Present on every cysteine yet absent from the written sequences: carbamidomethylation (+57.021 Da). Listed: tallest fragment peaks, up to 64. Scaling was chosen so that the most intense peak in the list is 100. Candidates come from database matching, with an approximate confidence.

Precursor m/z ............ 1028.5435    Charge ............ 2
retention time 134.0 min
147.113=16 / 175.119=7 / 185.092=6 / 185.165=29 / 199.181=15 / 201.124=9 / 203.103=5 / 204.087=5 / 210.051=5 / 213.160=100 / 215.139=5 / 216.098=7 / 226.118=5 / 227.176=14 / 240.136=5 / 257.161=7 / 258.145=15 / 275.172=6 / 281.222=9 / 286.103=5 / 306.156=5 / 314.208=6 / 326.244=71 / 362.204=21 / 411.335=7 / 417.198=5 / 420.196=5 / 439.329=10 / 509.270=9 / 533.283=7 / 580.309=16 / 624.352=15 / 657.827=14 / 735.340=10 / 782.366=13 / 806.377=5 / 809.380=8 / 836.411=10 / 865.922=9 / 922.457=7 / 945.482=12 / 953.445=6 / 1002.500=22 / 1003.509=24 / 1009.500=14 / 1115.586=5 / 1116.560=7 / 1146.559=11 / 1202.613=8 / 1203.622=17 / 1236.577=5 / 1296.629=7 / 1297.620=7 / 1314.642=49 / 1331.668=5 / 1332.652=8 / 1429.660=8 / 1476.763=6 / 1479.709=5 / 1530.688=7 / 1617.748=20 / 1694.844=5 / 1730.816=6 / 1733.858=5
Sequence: VLLISTDPAHNISDAFSQK
Assignment confidence: 99%
Other possibilities: none close
Mods: none
Elemental formula: C91H146N24O30
Precursor mass error: +4.3 ppm
Protein's organism: Caenorhabditis elegans
Measured neutral mass: 2055.072 Da
Order not fixed by the main ion series: V1-L2, S5-T6, P8-A9, N11-I12, S13-D14
Explained peaks:
* 147.113 = y1+
* 185.165 = a2+
* 199.181 = internal-LL-CO
* 201.124 = internal-IS
* 213.160 = b2+
* 216.098 = internal-SQ
* 227.176 = internal-LL
* 257.161 = y2-H2O+
* 258.145 = y2-NH3+
* 275.172 = y2+
* 306.156 = internal-PAH
* 314.208 = internal-LIS
* 326.244 = b3+
* 362.204 = y3+
* 411.335 = a4+
* 417.198 = internal-ISTD
* 420.196 = internal-PAHN
* 439.329 = b4+
* 509.270 = y4+
* 533.283 = internal-PAHNI
* 580.309 = y5+
* 657.827 = y12++
* 782.366 = y7+
* 809.380 = y15++
* 865.922 = y16++
* 922.457 = y17++
* 1009.500 = y9+
* 1146.559 = y10+
* 1296.629 = y12-H2O+
* 1297.620 = y12-NH3+
* 1314.642 = y12+
* 1429.660 = y13+
* 1476.763 = b14+
* 1617.748 = y15+
* 1730.816 = y16+

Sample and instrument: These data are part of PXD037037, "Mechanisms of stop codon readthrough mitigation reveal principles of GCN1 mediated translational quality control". Species in the dataset: Caenorhabditis elegans and Homo sapiens. The proteins were cleaved with trypsin. Setup: Q Exactive HF, HCD.